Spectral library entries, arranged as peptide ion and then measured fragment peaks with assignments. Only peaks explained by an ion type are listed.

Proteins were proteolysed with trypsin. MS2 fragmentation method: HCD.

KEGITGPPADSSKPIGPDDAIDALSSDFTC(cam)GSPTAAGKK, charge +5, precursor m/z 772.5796
1513.688 <5.75%> y15
1427.662 <5.22%> y14 13C
1426.668 <3.88%> y14
1339.634 <5.18%> y13
1224.601 <4.75%> y12
1117.053 <6.98%> b23 2+
1081.535 <9.03%> b22 2+
1077.528 <10.53%> y11
1059.503 <11.64%> y32 3+
1027.154 <3.95%> y31 3+
1003.477 <5.76%> y30 3+
976.487 <11.02%> y10
967.475 <78.81%> b20 2+
966.479 <6.36%> b10
963.465 <15.48%> y19 2+
958.475 <6.34%> y10-H2O
931.957 <20.72%> b19 2+
906.921 <100.00%> y18 2+
874.445 <4.16%> b18 2+
849.409 <24.66%> y17 2+
816.456 <10.64%> y9
813.890 <33.50%> y16 2+
782.728 <5.11%> b24 3+
769.381 <8.37%> p-NH3 5+ 13C
769.178 <9.77%> p-NH3 5+
768.408 <4.40%> b16 2+
757.349 <51.37%> y15 2+
745.033 <11.10%> b23 3+
739.895 <9.00%> b15 2+
721.356 <11.51%> b22 3+
713.829 <20.52%> y14 2+
683.349 <17.46%> b14 2+
683.012 <11.21%> b21 3+
672.400 <15.20%> y7
670.318 <4.32%> y13 2+
645.319 <22.09%> b20 3+
642.646 <6.38%> y19 3+
621.974 <20.09%> b19 3+ 13C
621.639 <14.33%> b19 3+
595.270 <5.73%> int PIGPDD
586.317 <29.20%> b6
428.249 <4.75%> b4
403.265 <6.48%> y4
400.254 <4.35%> a4
385.134 <5.21%> int GPDD
342.188 <6.67%> b7 2+
332.227 <3.99%> y3
300.154 <9.16%> int EGI
290.098 <5.40%> int DSS
229.117 <4.08%> int ID
187.071 <6.62%> int EG
159.076 <4.13%> int TG
Certainty: almost certain, 99%